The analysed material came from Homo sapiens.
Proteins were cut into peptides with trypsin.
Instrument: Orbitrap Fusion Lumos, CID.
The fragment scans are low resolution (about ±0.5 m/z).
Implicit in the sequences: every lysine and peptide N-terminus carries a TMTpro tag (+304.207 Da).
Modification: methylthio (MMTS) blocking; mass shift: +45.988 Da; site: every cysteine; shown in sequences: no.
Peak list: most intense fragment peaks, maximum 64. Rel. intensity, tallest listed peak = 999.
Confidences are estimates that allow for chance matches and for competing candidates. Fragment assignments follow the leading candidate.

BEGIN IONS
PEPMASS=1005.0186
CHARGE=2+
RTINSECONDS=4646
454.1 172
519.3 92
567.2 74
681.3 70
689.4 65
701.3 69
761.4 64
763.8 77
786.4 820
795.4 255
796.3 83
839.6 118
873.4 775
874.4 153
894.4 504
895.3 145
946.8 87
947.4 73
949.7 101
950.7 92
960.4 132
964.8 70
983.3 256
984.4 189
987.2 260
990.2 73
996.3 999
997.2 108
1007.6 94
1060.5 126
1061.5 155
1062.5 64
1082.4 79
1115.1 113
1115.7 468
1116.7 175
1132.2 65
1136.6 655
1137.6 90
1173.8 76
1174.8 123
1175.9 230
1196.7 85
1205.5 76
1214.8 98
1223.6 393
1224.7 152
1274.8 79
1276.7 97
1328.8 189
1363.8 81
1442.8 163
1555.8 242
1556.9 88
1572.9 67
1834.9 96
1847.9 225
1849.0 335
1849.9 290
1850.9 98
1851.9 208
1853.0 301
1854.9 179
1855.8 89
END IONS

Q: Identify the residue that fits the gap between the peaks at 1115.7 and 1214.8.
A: A gap of 99.1 fits valine (V), residue mass 99.1.

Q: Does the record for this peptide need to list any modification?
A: Nope.

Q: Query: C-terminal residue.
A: Arginine, i.e. R.

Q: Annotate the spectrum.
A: 519.3 -> y4+; 689.4 -> y6+ +GL; 786.4 -> y7+ +P; 873.4 -> y8+ +S; 1115.7 -> y10+ +IE; 1214.8 -> y11+ +V; 1328.8 -> y12+ +N; 1442.8 -> y13+ +N; 1555.8 -> y14+ +L; 454.1 -> b1+ +C; 567.2 -> b2+ +L; 681.3 -> b3+ +N; 795.4 -> b4+ +N; 894.4 -> b5+ +V; 1007.6 -> b6+ +I; 1136.6 -> b7+ +E; 1223.6 -> b8+ +S; 1834.9 -> b14+; 1205.5 -> b8-H2O+; 996.3 -> parent-H2O++; 796.3 -> b4+ M+1; 874.4 -> y8+ M+1; 895.3 -> b5+ M+1; 1116.7 -> y10+ M+1; 1137.6 -> b7+ M+1; 1224.7 -> b8+ M+1; 1556.9 -> y14+ M+1

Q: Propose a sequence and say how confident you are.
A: CLNNVIESPGLNVMR - high, 99%

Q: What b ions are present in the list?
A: b1, b2, b3, b4, b5, b6, b7, b8 and b14.

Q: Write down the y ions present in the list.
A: y4, y6, y7, y8, y10, y11, y12, y13 and y14.